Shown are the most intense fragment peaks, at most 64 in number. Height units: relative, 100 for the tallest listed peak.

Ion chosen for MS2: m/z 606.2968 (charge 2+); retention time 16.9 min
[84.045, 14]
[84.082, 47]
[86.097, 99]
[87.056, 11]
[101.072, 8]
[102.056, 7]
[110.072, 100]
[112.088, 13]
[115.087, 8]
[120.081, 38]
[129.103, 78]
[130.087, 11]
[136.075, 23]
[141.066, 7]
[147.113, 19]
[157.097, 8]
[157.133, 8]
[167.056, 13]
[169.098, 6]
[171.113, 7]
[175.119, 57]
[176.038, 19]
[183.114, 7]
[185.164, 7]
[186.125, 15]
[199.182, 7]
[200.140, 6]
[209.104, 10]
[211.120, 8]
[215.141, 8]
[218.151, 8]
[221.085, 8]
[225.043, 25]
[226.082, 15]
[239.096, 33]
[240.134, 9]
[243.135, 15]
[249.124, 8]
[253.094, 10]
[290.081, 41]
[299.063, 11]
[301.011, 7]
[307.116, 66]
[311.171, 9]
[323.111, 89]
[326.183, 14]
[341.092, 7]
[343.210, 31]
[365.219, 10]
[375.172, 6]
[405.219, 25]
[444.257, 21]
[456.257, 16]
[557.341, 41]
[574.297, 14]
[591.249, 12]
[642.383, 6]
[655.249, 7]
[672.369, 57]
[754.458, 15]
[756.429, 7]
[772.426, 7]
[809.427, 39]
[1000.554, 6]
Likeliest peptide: [+27.9949]-M[+15.9949]NLHDLTPAR
Certainty: strong, 90%
Other contenders: none found
Modified residues: formylation on the N-terminus and oxidation on M1
Calculated mass: 1210.5765 Da
Explained intensity: 47%
Bond coverage: 8 of 9
From protein: Large ribosomal subunit protein uL15 (rplO, A0A0K2G9M5)
Protein's organism: Nitrospira moscoviensis
Measured neutral mass: 1210.579 Da
Residues the ladder does not order: P8-A9
Fragment ions:
mz,ion
86.097,imm L/I
87.056,imm N
110.072,imm H
112.088,imm R-NH3
169.098,int(PA)
175.119,y1+
176.038,b1+
215.141,int(LT)
226.082,b2-CH4SO+
253.094,int(HD)
290.081,b2+
326.183,y3-NH3+
343.210,y3+
375.172,a3+
405.219,y7++
444.257,y4+
557.341,y5+
574.297,precursor-CH4SO++
591.249,b5-CH4SO+
655.249,b5+
672.369,y6+
809.427,y7+

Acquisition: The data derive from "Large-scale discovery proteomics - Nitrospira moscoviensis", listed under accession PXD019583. The biological source of the sample is Nitrospira moscoviensis. The sample: strain: M-1; genome: NZ_CP011801.1; material: cells; medium: NOB mineral salts medium with nitrite; setting: membrane bioreactor, steady state; extract: membrane protein fraction (DDM solubilised). Digested with trypsin. Acquisition instrument: Q Exactive.